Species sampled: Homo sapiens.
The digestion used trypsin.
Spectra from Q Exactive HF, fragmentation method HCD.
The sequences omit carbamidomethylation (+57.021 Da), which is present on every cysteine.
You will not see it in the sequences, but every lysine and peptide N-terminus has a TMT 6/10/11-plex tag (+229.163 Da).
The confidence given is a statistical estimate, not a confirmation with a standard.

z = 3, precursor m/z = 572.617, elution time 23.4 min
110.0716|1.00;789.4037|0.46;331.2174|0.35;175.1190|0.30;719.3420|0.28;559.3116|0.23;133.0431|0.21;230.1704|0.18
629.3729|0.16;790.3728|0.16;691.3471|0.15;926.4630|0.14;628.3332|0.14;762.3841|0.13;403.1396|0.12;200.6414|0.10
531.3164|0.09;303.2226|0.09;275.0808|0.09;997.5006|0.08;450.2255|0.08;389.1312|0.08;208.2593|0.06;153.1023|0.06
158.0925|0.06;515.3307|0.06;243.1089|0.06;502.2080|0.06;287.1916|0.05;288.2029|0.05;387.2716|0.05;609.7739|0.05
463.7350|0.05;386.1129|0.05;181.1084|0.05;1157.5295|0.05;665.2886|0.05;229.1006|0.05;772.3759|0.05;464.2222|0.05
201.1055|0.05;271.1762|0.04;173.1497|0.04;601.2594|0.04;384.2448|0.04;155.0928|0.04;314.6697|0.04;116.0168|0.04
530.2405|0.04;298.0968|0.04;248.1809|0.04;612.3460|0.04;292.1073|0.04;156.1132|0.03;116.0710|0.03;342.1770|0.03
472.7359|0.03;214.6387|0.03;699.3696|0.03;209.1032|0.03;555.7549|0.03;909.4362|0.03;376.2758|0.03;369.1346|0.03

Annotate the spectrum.
| m/z | ion |
|---|---|
| 175.1190 | y1 +R |
| 288.2029 | y2 +I |
| 387.2716 | y3 +V |
| 515.3307 | y4 +Q |
| 629.3729 | y5 +N |
| 789.4037 | y6 +C |
| 926.4630 | y7 +H |
| 463.7350 | y7 2+ |
| 997.5006 | y8 +A |
| 1157.5295 | y9 +C |
| 331.2174 | b1 +T |
| 559.3116 | b3 +PM |
| 719.3420 | b4 +C |
| 790.3728 | b5 +A |
| 464.2222 | b6 2+ +H |
| 601.2594 | b8 2+ +CN |
| 665.2886 | b9 2+ +Q |
| 158.0925 | y1-NH3 |
| 271.1762 | y2-NH3 |
| 612.3460 | y5-NH3 |
| 772.3759 | b5-H2O |
| 303.2226 | a1 |
| 531.3164 | a3 |
| 691.3471 | a4 |
| 762.3841 | a5 |
| 181.1084 | internal AH-CO |
| 201.1055 | internal PM-CO |
| 209.1032 | internal AH |
| 229.1006 | internal PM |
| 243.1089 | internal NQ |
| 275.0808 | internal CN |
| 298.0968 | internal HC |
| 342.1770 | internal NQV |
| 369.1346 | internal CAH |
| 389.1312 | internal PMC |
| 403.1396 | internal CNQ |
| 502.2080 | internal CNQV |
| 110.0716 | immonium H |
| 133.0431 | immonium C(cam) |
| 230.1704 | cleaved tag |

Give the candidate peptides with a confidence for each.
1. TPMCAHCNQVIR 0.99

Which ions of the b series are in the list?
b1, b3, b4, b5, b6, b8 and b9.

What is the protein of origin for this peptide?
PDZ and LIM domain protein 5 (PDLIM5, Q96HC4), residues 417 to 428.

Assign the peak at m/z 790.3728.
m/z 790.3728 is identified as b5, representing the first 5 residues (TPMCA), charge 1+.

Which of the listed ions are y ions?
y1, y2, y3, y4, y5, y6, y7, y8 and y9.